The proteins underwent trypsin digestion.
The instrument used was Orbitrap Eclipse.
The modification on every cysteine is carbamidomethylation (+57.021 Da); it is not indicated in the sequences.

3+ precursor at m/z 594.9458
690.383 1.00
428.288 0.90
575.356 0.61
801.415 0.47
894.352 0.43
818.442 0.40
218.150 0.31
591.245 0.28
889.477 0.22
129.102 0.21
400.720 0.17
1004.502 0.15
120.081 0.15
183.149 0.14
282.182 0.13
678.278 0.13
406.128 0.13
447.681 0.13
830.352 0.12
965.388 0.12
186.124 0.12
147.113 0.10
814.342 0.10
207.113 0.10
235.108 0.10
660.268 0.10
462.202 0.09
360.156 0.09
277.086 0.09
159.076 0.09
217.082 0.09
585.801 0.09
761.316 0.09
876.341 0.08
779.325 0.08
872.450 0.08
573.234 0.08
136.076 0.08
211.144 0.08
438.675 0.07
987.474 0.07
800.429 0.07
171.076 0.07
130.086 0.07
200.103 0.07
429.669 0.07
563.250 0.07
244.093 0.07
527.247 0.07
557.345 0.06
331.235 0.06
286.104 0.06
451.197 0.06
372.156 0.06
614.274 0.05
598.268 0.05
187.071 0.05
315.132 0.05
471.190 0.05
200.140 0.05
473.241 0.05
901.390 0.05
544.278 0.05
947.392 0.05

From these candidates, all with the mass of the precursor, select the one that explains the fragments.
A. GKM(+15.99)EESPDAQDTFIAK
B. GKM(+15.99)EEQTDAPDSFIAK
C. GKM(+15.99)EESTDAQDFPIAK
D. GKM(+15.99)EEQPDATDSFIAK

GKM(+15.99)EESTDAQDFPIAK, choice C.

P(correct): 99%
Annotation: 147.113 -> y1, 218.150 -> y2, 331.235 -> y3, 428.288 -> y4, 575.356 -> y5, 690.383 -> y6, 818.442 -> y7, 889.477 -> y8, 1004.502 -> y9, 186.124 -> b2, 462.202 -> b4, 591.245 -> b5, 678.278 -> b6, 779.325 -> b7, 894.352 -> b8, 447.681 -> b8(2+), 965.388 -> b9, 129.102 -> y1-18, 130.086 -> y1-17, 200.140 -> y2-18, 800.429 -> y7-18, 801.415 -> y7-17, 400.720 -> y7-18(2+), 872.450 -> y8-17, 987.474 -> y9-17, 544.278 -> y10-18(2+), 527.247 -> b5-64, 573.234 -> b5-18, 614.274 -> b6-64, 660.268 -> b6-18, 761.316 -> b7-18, 830.352 -> b8-64, 876.341 -> b8-18, 438.675 -> b8-18(2+), 901.390 -> b9-64, 563.250 -> a5, 159.076 -> internal-DA-28, 183.149 -> internal-PI-28, 187.071 -> internal-DA, 200.103 -> internal-AQ, 211.144 -> internal-PI, 217.082 -> internal-ES, 244.093 -> internal-QD, 277.086 -> internal-M(+15.99)E, 282.182 -> internal-PIA, 315.132 -> internal-DAQ, 360.156 -> internal-DFP, 406.128 -> internal-M(+15.99)EE, 473.241 -> internal-DFPI, 120.081 -> imm(F)